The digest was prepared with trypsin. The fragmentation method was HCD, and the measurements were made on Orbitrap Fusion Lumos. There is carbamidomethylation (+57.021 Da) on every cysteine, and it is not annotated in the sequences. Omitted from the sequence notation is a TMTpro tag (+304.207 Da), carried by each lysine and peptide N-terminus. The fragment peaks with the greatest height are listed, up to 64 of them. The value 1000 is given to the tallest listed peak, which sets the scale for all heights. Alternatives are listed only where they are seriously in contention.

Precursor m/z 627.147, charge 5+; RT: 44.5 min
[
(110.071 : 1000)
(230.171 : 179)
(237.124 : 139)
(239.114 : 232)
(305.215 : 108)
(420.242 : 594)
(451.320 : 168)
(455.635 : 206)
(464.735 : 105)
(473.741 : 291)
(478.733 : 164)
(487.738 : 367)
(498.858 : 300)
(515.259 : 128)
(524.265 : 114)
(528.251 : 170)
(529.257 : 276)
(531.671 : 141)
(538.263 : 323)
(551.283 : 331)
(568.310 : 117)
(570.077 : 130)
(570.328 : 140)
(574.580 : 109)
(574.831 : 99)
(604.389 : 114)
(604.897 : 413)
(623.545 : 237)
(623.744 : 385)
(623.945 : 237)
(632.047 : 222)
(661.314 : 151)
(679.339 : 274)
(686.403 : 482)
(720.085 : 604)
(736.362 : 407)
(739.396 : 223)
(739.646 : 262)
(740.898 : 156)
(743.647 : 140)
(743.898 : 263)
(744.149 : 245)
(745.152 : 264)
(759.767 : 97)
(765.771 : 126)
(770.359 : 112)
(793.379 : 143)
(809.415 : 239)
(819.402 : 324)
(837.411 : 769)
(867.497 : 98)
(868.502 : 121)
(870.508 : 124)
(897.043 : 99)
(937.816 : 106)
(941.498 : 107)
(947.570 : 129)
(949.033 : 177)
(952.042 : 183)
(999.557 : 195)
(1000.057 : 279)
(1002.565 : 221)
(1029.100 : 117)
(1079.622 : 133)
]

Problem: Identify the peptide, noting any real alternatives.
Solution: DMQGTHTYTAELDRPDIKK (prob. 0.99)

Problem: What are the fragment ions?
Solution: 110.071 = immonium H | 239.114 = int TH | 305.215 = cleaved tag | 420.242 = b(1) | 451.320 = y(1) | 455.635 = y(6) 3+ | 478.733 = b(6)-H2O 2+ | 487.738 = b(6) 2+ | 498.858 = y(3) 2+ | 529.257 = b(7)-H2O 2+ | 531.671 = y(8) 3+ | 538.263 = b(7) 2+ | 551.283 = b(2) | 604.897 = y(5) 2+ | 623.545 = parent-H2O 5+ | 623.744 = parent-NH3 5+ | 623.945 = parent-NH3 5+ iso1 | 632.047 = y(11) 3+ | 661.314 = b(9)-H2O 2+ | 679.339 = b(3) | 686.403 = y(12) 3+ | 720.085 = y(13) 3+ | 736.362 = b(4) | 765.771 = y(14) 3+ | 770.359 = b(11) 2+ | 809.415 = a(5) | 819.402 = b(5)-H2O | 837.411 = b(5) | 897.043 = y(10) 2+ | 947.570 = y(11) 2+ | 1029.100 = y(12) 2+ | 1079.622 = y(13) 2+

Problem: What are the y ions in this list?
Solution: y1, y3, y5, y6, y8, y10, y11, y12, y13 and y14.

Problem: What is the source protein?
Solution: Nebulette (Nebl, Q0II04), residues 166 to 184.

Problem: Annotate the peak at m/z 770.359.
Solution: The peak at m/z 770.359 is assigned to b(11) 2+, which represents the first 11 residues (DMQGTHTYTAE), charge 2+.